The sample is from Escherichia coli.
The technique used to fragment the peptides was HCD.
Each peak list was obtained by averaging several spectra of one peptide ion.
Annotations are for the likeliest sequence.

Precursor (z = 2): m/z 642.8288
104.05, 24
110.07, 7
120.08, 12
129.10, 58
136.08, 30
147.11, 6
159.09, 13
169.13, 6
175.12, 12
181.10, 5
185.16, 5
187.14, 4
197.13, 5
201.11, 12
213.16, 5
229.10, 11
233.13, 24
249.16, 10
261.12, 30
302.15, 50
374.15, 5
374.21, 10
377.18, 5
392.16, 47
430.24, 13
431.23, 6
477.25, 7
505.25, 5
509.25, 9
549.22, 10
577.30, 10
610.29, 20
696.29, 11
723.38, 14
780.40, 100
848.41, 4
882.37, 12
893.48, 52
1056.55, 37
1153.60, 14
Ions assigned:
  147.11 y1 +K
  129.10 y1-H2O
  104.05 immonium M
  136.08 immonium Y
Proposed peptides:
#1 M[Oxidation]SGGGITYLLEK	60%